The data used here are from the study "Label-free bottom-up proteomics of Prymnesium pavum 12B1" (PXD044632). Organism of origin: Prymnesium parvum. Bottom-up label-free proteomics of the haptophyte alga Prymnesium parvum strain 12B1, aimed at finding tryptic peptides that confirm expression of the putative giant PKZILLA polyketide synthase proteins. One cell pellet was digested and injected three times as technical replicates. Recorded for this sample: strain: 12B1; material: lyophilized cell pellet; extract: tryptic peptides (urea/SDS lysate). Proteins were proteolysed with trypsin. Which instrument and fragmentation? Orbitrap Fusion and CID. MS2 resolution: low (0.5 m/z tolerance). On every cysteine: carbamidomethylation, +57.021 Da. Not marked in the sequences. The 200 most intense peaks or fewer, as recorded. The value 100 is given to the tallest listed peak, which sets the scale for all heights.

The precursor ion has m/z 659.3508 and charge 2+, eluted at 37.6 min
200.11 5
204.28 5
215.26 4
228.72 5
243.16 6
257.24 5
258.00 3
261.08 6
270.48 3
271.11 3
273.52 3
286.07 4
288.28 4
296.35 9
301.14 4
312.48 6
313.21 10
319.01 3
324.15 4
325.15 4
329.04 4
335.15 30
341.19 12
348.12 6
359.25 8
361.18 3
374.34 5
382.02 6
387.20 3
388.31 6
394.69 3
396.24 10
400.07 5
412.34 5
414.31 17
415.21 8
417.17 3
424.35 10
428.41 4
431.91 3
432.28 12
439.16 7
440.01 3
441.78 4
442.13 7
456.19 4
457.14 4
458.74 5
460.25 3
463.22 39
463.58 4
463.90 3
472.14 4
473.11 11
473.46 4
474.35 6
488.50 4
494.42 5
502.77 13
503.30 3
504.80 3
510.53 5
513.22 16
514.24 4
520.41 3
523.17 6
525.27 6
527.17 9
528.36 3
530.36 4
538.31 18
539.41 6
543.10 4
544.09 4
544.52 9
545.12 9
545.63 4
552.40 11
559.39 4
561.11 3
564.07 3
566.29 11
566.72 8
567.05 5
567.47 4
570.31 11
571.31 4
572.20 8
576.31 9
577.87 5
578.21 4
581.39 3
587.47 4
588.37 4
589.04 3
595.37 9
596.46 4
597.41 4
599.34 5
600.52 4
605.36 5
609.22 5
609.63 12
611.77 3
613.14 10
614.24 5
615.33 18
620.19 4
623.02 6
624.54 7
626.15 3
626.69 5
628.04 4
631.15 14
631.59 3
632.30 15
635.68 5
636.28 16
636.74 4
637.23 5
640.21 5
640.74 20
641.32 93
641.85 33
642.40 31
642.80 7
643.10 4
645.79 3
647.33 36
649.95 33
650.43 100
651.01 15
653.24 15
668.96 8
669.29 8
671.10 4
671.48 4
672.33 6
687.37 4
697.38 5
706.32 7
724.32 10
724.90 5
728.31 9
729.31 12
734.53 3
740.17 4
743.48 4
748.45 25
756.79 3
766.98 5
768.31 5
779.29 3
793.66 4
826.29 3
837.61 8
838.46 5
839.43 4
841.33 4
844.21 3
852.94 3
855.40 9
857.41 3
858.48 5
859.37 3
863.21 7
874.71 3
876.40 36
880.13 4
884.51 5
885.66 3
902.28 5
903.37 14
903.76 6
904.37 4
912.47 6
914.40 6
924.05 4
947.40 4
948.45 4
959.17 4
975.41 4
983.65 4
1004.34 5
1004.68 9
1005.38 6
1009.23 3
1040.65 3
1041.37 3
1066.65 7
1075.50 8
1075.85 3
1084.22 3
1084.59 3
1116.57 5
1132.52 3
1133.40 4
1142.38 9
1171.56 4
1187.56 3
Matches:
- ELAQQTALQTSK (confidence 99%)
Mods: none
Precursor error: -5.0 ppm
Bond coverage: 9 of 11
Taxon: Prymnesium parvum
Order taken from the database: E1-L2, S11-K12
Explained peaks: 243.16 is b2, 335.15 is y3, 442.13 is b4, 463.22 is y4, 502.77 is y9^2+, 538.31 is y10^2+, 570.31 is b5, 571.31 is b5 iso1, 576.31 is y5, 647.33 is y6, 650.43 is precursor-H2O^2+, 653.24 is b6-H2O, 724.32 is b7-H2O, 748.45 is y7, 855.40 is b8, 858.48 is y8-H2O, 876.40 is y8, 1075.50 is y10, 1084.59 is b10